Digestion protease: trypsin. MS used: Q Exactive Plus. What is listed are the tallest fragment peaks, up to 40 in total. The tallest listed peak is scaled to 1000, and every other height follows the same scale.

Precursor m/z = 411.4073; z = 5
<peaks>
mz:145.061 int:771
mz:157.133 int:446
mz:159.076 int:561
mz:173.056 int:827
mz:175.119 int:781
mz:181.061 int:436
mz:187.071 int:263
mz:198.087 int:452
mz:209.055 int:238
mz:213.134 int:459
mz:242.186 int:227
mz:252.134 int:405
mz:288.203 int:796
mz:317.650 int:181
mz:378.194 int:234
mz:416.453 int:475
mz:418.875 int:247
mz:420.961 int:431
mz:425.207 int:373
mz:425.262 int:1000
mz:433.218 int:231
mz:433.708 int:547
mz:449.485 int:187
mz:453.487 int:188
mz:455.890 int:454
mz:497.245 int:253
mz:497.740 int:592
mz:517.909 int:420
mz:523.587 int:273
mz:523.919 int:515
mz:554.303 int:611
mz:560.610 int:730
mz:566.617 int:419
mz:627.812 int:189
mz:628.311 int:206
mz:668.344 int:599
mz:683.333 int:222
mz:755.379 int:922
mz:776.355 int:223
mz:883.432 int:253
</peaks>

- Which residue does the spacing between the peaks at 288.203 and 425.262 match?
  The step is 137.059; histidine (H) has residue mass 137.059 and matches it.

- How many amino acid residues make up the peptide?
  Its length is 18 residues.

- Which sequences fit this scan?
  DGALKGEQDKQQSNEHLR, 0.99

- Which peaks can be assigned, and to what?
  175.119  y1
288.203  y2
425.262  y3
213.134  y3 2+
554.303  y4
668.344  y5
755.379  y6
378.194  y6 2+
883.432  y7
627.812  y10 2+
418.875  y10 3+
523.587  y13 3+
173.056  b2
433.218  y7-H2O 2+
433.708  y7-NH3 2+
497.245  y8-H2O 2+
497.740  y8-NH3 2+
683.333  y11-NH3 2+
776.355  y13-NH3 2+
145.061  a2
159.076  internal GE-CO
187.071  internal GE
242.186  internal LK
523.919  y13 3+ isotope
628.311  y10 2+ isotope

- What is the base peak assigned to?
  The peak at m/z 425.262 is the ion y3, which here means the last 3 residues (HLR), charge 1+.

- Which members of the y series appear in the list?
  y1, y2, y3, y4, y5, y6, y7, y10 and y13.

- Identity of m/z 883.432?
  The peak at m/z 883.432 is y7: the last 7 residues (QSNEHLR), charge 1+.

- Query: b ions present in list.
  b2.